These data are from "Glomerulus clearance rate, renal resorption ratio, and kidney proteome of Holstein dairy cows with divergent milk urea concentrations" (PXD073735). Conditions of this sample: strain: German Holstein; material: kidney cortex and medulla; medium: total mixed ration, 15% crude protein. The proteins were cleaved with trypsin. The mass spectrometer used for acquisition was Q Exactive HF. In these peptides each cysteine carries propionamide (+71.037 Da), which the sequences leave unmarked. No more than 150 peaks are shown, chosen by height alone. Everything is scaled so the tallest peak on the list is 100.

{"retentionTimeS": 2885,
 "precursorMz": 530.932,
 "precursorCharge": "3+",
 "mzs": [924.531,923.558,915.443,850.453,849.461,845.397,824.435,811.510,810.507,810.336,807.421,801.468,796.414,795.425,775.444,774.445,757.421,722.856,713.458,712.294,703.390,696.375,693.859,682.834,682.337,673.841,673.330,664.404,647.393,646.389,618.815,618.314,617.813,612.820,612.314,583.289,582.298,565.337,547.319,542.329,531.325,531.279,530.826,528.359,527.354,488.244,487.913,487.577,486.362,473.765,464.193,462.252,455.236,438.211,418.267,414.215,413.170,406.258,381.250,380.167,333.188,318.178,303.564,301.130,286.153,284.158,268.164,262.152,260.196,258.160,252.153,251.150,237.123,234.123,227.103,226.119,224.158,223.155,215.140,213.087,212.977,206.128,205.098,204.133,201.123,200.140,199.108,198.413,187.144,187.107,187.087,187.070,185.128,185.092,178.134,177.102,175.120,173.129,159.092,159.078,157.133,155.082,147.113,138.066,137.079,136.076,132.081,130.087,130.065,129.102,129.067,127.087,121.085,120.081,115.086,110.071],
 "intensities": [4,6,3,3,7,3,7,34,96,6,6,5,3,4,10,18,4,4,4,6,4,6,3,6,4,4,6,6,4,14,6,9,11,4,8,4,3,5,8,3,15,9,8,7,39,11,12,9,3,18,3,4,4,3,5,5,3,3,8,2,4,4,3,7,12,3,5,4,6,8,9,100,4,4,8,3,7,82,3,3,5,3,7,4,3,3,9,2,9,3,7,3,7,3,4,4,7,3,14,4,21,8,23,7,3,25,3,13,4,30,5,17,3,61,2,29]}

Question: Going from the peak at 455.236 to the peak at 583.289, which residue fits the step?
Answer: Gap of 128.053 observed, consistent with residue mass 128.059 for glutamine (Q).

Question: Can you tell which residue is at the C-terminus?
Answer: Lysine, K.

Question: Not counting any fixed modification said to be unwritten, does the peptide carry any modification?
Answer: Modifications to report: none.

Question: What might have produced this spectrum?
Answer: FGYGGWVQLQHNGK, probability 0.99

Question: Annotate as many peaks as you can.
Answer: 147.11 y1, 204.13 y2, 318.18 y3, 455.24 y4, 583.29 y5, 696.38 y6, 824.44 y7, 462.25 y8++, 612.31 y11++, 693.86 y12++, 205.10 b2, 129.10 y1-H2O, 130.09 y1-NH3, 187.11 y2-NH3, 438.21 y4-NH3, 807.42 y7-NH3, 187.09 b2-H2O, 464.19 b5-H2O, 177.10 a2, 301.13 internal-GGW, 380.17 internal-QHN, 414.22 internal-WVQ, 110.07 immonium H, 120.08 immonium F, 136.08 immonium Y, 159.09 immonium W, 121.09 immonium F iso1, 137.08 immonium Y iso1, 612.82 y11++ iso1
Probably co-isolated: AGPEADAQFHFTGIK [z=3] - 129.07 b2, 226.12 b3, 260.20 y2, 418.27 y4, 565.34 y5, 849.46 y7